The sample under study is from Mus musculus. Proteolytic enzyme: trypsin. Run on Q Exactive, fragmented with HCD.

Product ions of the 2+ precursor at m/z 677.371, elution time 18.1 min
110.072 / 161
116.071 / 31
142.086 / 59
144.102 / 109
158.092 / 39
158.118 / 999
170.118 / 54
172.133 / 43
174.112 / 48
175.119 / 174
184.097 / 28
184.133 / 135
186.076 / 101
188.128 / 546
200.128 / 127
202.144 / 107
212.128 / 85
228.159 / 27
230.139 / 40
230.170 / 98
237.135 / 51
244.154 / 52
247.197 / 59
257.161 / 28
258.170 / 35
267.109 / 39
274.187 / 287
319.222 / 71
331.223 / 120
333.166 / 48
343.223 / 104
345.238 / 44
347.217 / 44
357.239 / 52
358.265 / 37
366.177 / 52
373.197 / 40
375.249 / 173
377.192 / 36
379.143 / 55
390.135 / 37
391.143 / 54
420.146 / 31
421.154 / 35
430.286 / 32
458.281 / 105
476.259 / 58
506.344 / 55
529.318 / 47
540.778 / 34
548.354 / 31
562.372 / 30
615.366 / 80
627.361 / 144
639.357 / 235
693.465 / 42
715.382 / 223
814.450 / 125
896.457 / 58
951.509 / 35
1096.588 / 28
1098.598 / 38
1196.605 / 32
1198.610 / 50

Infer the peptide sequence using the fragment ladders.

The precursor is at m/z 677.371, its charge is 2+, and its neutral mass is 1352.727 Da.

Take water plus a proton (19.018) as the start and read the y series from the C-terminus:
y1 175.119: +156.101 = R
y2 274.187: +99.068 = V
y ion 639.357: +365.170 = a gap, not read here
y ion 896.457: +257.100 = a mass that would fit A + W, or C(+57.02) + P, or E + Q
From the last y ion up to MH+: 457.28 = a mass that would fit D + L/I, or E + V, after taking off the terminal +229.16

b series, N-terminal residue first, counted from a proton (1.007):
b ion 458.281: +457.274 = a mass that would fit D + L/I, or E + V, or M + P, after taking off the terminal +229.16
b ion 529.318: +71.037 = A
b ion 715.382: +186.064 = a mass that would fit W, or A + D, or E + G
b ion 814.450: +99.068 = V
b ion 951.509: +137.059 = H
MH+ - H2O - last b ion: 384.22 = a gap, not read here

Joining the ladders at b 951.509 and y 274.187: 129.05 = E

What the steps support is (457.274 Da)A(186.064 Da)VHEVR; they leave the rest open.

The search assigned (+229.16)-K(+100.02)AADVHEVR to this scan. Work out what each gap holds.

Gap 457.274 -> (+229.16)-K(+100.02) (457.274)
Gap 186.064 -> AD (186.064)
Its calculated mass is 1352.725 Da, and the precursor gives 1352.727.

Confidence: probable, 90%
Assignments: 274.19 = y2 | 639.36 = y5 | 715.38 = b4 | 175.12 = y1 | 110.07 = Imm-H | 814.45 = b5 | 458.28 = b1 | 230.17 = whole tag | 476.26 = b6++ | 896.46 = y8 | 366.18 = int(VHE) | 529.32 = b2 | 158.09 = y1-NH3 | 951.51 = b6 | 540.78 = b7++ | 430.29 = a1 | 257.16 = y2-NH3